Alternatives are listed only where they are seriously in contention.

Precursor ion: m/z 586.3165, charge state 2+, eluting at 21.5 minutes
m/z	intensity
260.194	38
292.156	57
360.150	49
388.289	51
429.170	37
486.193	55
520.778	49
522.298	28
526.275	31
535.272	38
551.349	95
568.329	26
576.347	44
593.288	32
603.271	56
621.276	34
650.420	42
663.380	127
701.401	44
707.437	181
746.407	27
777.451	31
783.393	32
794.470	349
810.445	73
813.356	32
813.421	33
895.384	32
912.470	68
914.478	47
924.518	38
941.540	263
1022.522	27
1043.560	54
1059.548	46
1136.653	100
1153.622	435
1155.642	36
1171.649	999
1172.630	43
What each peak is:
794.470 y7
941.540 y8
707.437 y6
551.349 y4
603.271 b6-H2O
388.289 y3
360.150 b3-H2O
520.778 b9^2
650.420 y5
924.518 y8-NH3
260.194 y2
621.276 b6
593.288 a6
777.451 y7-NH3
1022.522 b9-H2O
Candidate peptides:
1. ETFSGVYKKL: near certain, 99%
Mods: none
Elemental formula: C55H86N12O16
Precursor mass error: -8.6 ppm
Intensity explained: 34%
Cleavages seen: 8 of 9
Precursor neutral mass: 1170.618 Da
Residues whose order the peaks leave open: E1-T2

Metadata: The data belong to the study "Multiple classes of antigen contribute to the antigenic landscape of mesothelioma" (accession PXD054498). The biological material was derived from Homo sapiens. Conditions of this sample: material: pleural effusion cells; clinical group: epithelioid malignant pleural mesothelioma; extract: HLA class I peptides (W6/32 immunoprecipitation). The spectra come from peptides that were not subjected to protease digestion. MS/MS acquired on Bruker Daltonics timsTOF series.